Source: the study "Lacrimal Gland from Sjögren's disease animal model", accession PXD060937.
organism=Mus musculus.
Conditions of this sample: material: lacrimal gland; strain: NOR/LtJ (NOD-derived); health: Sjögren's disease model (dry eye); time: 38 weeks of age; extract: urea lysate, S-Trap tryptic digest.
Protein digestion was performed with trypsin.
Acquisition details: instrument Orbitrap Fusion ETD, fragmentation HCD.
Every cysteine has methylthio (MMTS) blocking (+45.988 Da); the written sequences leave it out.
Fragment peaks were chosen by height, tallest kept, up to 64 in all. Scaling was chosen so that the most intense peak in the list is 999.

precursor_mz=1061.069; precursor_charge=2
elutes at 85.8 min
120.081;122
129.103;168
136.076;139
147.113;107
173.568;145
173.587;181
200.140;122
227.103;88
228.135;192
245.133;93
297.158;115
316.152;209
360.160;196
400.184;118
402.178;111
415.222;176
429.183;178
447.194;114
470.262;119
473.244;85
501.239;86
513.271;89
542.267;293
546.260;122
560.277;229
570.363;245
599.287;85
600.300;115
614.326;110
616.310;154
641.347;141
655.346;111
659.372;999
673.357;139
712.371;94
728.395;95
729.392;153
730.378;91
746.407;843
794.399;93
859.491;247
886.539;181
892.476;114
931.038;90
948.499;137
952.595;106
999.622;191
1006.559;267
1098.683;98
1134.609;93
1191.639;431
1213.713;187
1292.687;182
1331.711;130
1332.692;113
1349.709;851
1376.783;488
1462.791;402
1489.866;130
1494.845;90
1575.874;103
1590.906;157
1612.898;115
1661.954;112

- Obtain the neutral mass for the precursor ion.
  With 1.00728 as the proton mass, (m/z − 1.00728) × 2 = 2120.123 Da.

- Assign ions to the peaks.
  {"y1 +K": 147.113, "y6": 659.372, "y7 +S": 746.407, "y8 +L": 859.491, "y9 +F": 1006.559, "y10 +Q": 1134.609, "y11 +G": 1191.639, "y12 +T": 1292.687, "y13 +G": 1349.709, "y14 +L": 1462.791, "y15 +L": 1575.874, "b4": 415.222, "b5 +M": 546.260, "y1-H2O": 129.103, "y7-H2O": 728.395, "y13-NH3": 1332.692, "internal ML": 245.133, "internal SLD": 316.152, "internal LDM": 360.160, "internal PSSQ": 400.184, "internal SLDM": 447.194, "internal LDML": 473.244, "internal PSSQI": 513.271, "imm F": 120.081}

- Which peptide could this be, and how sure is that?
  1) VSLDMLLGTGQFLSPSSQIK 0.99

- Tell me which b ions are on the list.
  b4 and b5.